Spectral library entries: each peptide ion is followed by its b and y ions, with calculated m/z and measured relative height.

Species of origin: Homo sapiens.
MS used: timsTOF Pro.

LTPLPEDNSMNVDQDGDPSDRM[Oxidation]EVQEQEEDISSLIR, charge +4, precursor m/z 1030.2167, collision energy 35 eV
312.192 85 b3
401.287 16 y3
425.276 51 b4
466.756 58 y8++
488.319 75 y4
575.351 68 y5
595.307 62 y10++
803.462 48 y7
837.913 73 y14++
932.505 54 y8
1061.547 31 y9
1098.514 18 b10
1139.037 100 y19++
1196.550 26 y20++
1225.061 66 y21++

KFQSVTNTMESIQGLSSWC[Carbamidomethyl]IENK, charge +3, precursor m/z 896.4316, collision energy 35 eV
261.156 54 y2
390.198 44 y3
404.229 15 b3
453.738 100 b8++
503.282 23 y4
512.232 58 y8++
583.779 37 b10++
590.330 42 b5
627.295 39 b11++
661.314 41 y11++
663.313 49 y5
747.867 67 b13++
761.372 40 y13++
776.377 38 b14++
805.420 49 b7
832.919 50 b15++
849.392 24 y6
906.468 30 b8
936.424 24 y7
1023.456 73 y8
1136.541 16 y9
1149.548 34 b20++
1193.562 28 y10
1321.620 24 y11
1664.831 10 b15

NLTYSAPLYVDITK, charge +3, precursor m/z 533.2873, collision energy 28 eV
228.134 13 b2
248.160 87 y2
329.182 58 b3
361.245 53 y3
474.774 97 y8++
476.271 15 y4
492.245 38 b4
575.340 100 y5
579.277 99 b5
650.314 39 b6
738.403 89 y6
747.367 40 b7
851.487 44 y7
948.540 39 y8
1023.515 43 b9
1106.609 45 y10

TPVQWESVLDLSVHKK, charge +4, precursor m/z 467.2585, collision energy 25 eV
199.108 50 b2
298.176 75 b3
356.229 61 y6++
412.267 77 y3
426.235 97 b4
470.285 81 y8++
511.335 75 y4
563.335 100 y10++
598.367 42 y5
612.314 46 b5
711.451 55 y6
741.357 53 b6
826.478 18 y7
828.389 40 b7
939.562 34 y8

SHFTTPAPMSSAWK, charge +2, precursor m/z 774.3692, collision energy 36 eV
372.167 100 b3
404.229 73 y3
473.214 75 b4
578.293 48 y5
742.352 22 b7
806.387 33 y7
877.424 73 y8

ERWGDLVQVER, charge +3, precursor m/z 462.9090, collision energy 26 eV
286.151 50 b2
304.162 72 y2
403.230 33 y3
472.230 38 b3
529.252 19 b4
531.289 52 y4
551.288 35 y9++
630.357 30 y5
644.279 100 b5
757.363 51 b6
856.431 31 b7

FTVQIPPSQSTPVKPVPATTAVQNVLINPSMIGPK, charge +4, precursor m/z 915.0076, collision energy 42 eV
476.250 43 b4
545.312 53 y5
589.334 100 b5
729.396 89 y7
843.439 52 y8
956.523 55 y9
998.531 62 b9
1069.607 39 y10
1168.676 18 y11

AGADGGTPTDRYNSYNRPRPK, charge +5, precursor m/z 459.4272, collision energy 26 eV
315.130 60 b4
497.319 42 y4
509.283 100 y8++
566.305 67 y9++
647.836 76 y10++

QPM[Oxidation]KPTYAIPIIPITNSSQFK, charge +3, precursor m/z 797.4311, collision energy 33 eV
422.240 35 y3
501.249 61 b4
509.272 15 y4
511.269 100 y9++
523.771 30 b9++
567.811 47 y10++
572.297 29 b10++
596.304 17 y5
628.839 49 b11++
672.880 42 y12++
685.381 91 b12++
710.347 39 y6
729.422 26 y13++
811.394 38 y7
924.479 23 y8
933.450 5 b8
1021.531 70 y9
1046.534 14 b9
1143.587 21 b10
1344.752 60 y12

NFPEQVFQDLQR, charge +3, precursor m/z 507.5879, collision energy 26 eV
403.711 100 y6++
416.262 54 y3
531.289 55 y4
616.273 8 b5
659.347 49 y5
715.341 78 b6
806.416 77 y6
905.484 44 y7
1162.585 40 y9

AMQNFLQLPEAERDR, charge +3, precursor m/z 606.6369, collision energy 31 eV
203.085 44 b2
331.143 56 b3
436.715 91 y7++
445.186 38 b4
493.257 31 y8++
557.286 67 y9++
592.255 22 b5
613.828 100 y10++
646.327 42 y5
687.362 90 y11++
705.339 59 b6
744.384 91 y12++
775.369 37 y6
808.413 70 y13++
822.396 62 b14++
872.422 54 y7
873.933 54 y14++
985.506 43 y8

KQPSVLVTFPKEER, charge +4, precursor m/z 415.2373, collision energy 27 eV
257.161 51 b2
304.162 35 y2
329.680 51 y5++
441.246 31 b4
453.738 4 y7++
540.314 26 b5
561.299 53 y4
653.398 38 b6
658.352 100 y5
805.420 58 y6
906.468 26 y7

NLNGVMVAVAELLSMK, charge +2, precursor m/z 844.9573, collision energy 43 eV
478.269 100 y4
498.267 99 b5
791.433 91 y7
890.502 35 y8
961.539 94 y9

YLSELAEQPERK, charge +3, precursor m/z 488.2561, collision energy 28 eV
364.187 22 b3
429.227 88 y7++
432.257 62 y3
485.769 88 y8++
529.309 50 y4
550.291 59 y9++
593.807 100 y10++
657.368 92 y5
786.410 74 y6
857.448 82 y7
970.532 47 y8
1160.547 88 b10